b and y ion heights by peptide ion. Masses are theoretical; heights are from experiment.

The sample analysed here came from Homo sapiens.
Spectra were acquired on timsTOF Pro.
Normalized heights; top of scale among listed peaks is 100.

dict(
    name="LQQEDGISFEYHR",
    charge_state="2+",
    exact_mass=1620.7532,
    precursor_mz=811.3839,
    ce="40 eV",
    ions=[(242.150,84,"b2"),(312.178,100,"y2"),(370.208,82,"b3"),(475.241,34,"y3"),(604.284,80,"y4"),(614.278,35,"b5"),(671.299,62,"b6"),(751.352,59,"y5"),(838.384,96,"y6"),(871.416,99,"b8"),(951.468,46,"y7"),(1008.490,58,"y8"),(1123.517,51,"y9"),(1252.559,13,"y10"),(1380.618,46,"y11")]
)

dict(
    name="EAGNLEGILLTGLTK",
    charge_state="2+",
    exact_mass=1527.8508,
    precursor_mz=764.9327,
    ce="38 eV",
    ions=[(248.160,38,"y2"),(372.151,81,"b4"),(418.266,55,"y4"),(485.235,92,"b5"),(519.314,96,"y5"),(614.278,54,"b6"),(632.398,36,"y6"),(671.299,36,"b7"),(745.482,46,"y7"),(784.384,57,"b8"),(858.566,35,"y8"),(897.468,59,"b9"),(915.587,68,"y9"),(1044.630,100,"y10"),(1157.714,44,"y11"),(1271.757,43,"y12"),(1328.778,30,"y13")]
)

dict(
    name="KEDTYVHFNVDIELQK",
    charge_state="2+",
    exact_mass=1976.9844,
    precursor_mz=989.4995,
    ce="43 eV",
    ions=[(388.255,72,"y3"),(474.219,76,"b4"),(517.298,33,"y4"),(630.382,100,"y5"),(637.283,45,"b5"),(736.351,36,"b6"),(745.409,60,"y6"),(844.477,65,"y7"),(873.410,98,"b7"),(958.520,74,"y8"),(1020.479,19,"b8"),(1105.589,56,"y9"),(1242.648,7,"y10")]
)

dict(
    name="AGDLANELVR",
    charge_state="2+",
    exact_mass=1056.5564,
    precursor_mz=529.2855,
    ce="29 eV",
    ions=[(244.093,43,"b3"),(357.177,34,"b4"),(387.271,22,"y3"),(428.214,27,"b5"),(516.314,41,"y4"),(630.357,100,"y5"),(701.394,45,"y6"),(814.478,52,"y7"),(929.505,38,"y8"),(986.527,5,"y9")]
)